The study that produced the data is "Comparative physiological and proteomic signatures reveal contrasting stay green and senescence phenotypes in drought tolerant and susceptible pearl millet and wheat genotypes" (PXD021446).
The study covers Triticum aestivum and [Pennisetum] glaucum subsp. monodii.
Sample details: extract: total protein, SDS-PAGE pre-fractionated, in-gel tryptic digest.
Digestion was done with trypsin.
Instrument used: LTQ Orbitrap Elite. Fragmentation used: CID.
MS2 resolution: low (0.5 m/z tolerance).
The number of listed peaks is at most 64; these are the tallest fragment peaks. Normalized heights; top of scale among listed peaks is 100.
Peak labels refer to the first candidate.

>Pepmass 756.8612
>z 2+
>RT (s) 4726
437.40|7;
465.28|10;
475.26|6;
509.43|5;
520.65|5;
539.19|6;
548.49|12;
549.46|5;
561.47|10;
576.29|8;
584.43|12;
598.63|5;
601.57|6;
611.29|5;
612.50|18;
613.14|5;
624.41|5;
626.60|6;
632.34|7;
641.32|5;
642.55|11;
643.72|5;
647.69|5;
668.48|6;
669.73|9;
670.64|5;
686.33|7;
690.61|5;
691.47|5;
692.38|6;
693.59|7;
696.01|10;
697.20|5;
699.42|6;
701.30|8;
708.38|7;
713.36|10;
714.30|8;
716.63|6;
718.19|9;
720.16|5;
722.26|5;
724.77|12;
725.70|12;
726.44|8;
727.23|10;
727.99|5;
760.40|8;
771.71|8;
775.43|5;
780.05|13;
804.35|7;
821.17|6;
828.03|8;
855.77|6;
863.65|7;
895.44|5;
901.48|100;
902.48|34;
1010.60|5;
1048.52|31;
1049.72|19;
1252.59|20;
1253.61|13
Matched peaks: b4 at 465.28, y5 at 561.47, a5 at 584.43, b5 at 612.50, y7 at 804.35, y8 at 901.48, y8 iso1 at 902.48, y9 at 1048.52, y11 at 1252.59, y11 iso1 at 1253.61
Possible sequences:
1. LM[Oxidation]GFFPNESEVAR, 0.99
PTMs: oxidation on M2 | Chemical formula: C67H101N17O21S | Error: -0.0 ppm | Backbone bonds with an ion: 5 of 12 | Precursor neutral mass: 1511.708 Da | Residues whose order the peaks leave open: L1-M2, G3-F4, N7-E8, S9-R13